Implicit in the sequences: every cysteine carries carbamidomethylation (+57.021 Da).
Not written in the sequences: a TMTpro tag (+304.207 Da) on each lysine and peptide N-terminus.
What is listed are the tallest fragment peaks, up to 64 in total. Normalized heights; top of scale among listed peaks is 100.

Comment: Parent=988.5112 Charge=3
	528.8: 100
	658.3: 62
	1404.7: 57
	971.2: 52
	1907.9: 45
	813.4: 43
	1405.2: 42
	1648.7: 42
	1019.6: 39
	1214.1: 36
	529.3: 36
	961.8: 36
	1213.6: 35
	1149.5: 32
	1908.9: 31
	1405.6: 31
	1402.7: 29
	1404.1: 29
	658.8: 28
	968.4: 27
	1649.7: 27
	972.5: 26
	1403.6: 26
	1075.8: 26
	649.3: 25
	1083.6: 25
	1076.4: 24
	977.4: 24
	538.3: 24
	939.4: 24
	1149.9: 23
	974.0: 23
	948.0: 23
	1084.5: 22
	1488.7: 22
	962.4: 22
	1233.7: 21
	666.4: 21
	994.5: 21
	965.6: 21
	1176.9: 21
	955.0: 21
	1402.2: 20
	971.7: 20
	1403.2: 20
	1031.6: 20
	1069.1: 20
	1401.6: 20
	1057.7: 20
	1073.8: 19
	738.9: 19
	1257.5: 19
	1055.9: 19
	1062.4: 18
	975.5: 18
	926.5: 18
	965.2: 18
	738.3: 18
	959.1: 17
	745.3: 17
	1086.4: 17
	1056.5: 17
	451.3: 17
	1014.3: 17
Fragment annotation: 451.3 is y1 +K, 538.3 is y2 +S, 666.4 is y3 +Q, 813.4 is y4 +F, 926.5 is y5 +L, 1086.4 is y6 +C, 1233.7 is y7 +F, 1488.7 is y10 +PGT, 745.3 is y10^2, 1648.7 is y11 +C, 1907.9 is y14 +GSD, 1056.5 is b4, 528.8 is b4^2, 658.3 is b7^2 +GSD, 738.3 is b8^2 +C, 939.4 is b12^2, 1019.6 is b13^2 +C, 1075.8 is b14^2 +L, 1149.5 is b15^2 +F, 1213.6 is b16^2 +Q, 1257.5 is b17^2 +S, 649.3 is y3-17 or b7-18^2, 1649.7 is y11 M+1, 1908.9 is y14 M+1
First choice: FGKN[Deamidated]GSDCPGTFCLFQSK (95%)
Molecular formula: C113[13C]21H206N26[15N]6O38S2
Matched intensity: 42%
Precursor neutral mass: 2962.512 Da
Residues the ladder does not order: F1-N4, G5-D7, P9-T11

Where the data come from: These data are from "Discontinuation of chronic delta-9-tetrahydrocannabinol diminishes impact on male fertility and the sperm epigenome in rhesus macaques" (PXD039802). Sample origin: Macaca mulatta. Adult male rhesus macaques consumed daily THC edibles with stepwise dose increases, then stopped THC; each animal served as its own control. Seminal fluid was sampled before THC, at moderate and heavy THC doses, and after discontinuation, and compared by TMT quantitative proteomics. Sample details: run type: fraction series; material: seminal fluid; mixed conditions: pre-THC, moderate THC, heavy THC and post-discontinuation samples plus pooled reference. Protease for the digest: trypsin. Instrument | Orbitrap Fusion. Low-resolution MS/MS; allow 0.5 m/z on fragment masses.